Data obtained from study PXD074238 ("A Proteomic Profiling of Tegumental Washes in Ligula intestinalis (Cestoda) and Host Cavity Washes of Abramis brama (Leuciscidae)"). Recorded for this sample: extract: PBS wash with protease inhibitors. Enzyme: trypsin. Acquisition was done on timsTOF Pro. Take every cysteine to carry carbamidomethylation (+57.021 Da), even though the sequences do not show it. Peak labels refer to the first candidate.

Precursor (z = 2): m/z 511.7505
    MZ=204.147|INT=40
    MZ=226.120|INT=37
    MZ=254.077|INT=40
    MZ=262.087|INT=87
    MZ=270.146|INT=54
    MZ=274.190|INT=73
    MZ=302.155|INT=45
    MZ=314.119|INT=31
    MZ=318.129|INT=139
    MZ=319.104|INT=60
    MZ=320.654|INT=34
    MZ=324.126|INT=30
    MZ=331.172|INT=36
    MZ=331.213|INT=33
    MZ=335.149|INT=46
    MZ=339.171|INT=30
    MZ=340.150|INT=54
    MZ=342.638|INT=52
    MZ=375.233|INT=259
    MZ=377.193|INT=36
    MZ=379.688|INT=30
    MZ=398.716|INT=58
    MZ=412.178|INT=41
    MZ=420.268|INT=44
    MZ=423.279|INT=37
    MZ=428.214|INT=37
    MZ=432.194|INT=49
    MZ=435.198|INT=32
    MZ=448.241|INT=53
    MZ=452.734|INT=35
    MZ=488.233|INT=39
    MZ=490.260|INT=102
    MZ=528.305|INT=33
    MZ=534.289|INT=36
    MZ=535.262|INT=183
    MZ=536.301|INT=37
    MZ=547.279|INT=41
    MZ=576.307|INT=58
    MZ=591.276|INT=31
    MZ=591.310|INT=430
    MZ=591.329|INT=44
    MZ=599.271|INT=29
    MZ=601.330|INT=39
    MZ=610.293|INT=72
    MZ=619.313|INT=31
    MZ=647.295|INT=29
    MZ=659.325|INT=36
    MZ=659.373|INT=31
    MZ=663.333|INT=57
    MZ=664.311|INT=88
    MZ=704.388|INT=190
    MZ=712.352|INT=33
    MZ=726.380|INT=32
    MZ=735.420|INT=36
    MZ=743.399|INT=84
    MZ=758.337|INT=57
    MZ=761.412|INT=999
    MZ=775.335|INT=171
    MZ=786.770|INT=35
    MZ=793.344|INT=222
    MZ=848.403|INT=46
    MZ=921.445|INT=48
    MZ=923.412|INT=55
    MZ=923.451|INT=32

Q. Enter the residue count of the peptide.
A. Residues: 9.

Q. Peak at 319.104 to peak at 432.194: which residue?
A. The spacing comes out at 113.090. That corresponds to leucine or isoleucine (L/I), residue mass 113.084.

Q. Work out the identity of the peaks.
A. 274.190 (y2 +VR), 375.233 (y3 +T), 490.260 (y4 +D), 591.310 (y5 +T), 704.388 (y6 +L), 761.412 (y7 +G), 921.445 (y8 +C), 262.087 (b2 +TC), 319.104 (b3 +G), 432.194 (b4 +L), 743.399 (y7-H2O), 318.129 (internal-TDT)

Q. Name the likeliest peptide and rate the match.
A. TCGLTDTVR
Assignment confidence: confident

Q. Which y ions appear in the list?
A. y2, y3, y4, y5, y6, y7 and y8.

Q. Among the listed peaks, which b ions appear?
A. b2, b3 and b4.

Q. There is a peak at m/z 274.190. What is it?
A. The peak at m/z 274.190 is assigned to y2, which represents the last 2 residues (VR), charge 1+.

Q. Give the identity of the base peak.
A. For m/z 761.412, the assignment is y7: the last 7 residues (GLTDTVR), charge 1+.